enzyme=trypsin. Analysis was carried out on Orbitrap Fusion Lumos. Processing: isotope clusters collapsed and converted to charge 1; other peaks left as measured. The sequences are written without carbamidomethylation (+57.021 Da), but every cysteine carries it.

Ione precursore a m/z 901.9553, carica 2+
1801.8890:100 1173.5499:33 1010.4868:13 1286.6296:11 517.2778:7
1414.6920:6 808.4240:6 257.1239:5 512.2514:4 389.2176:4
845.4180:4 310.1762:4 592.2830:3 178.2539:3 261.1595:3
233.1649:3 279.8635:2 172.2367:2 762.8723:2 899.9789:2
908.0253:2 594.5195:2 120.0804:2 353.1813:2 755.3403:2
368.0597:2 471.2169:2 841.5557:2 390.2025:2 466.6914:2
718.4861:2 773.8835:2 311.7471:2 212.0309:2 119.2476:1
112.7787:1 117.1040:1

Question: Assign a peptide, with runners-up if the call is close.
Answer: LFQQIYSDGSDEVK(+8)R(+10)
Probability correct: 99%
Alternatives: none close

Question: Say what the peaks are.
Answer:
  120.0804 immonium F
  233.1649 a2
  261.1595 b2
  389.2176 b3
  517.2778 b4
  762.8723 y13-H2O^2
  808.4240 y7
  845.4180 y14^2
  1010.4868 y9
  1173.5499 y10
  1286.6296 y11
  1414.6920 y12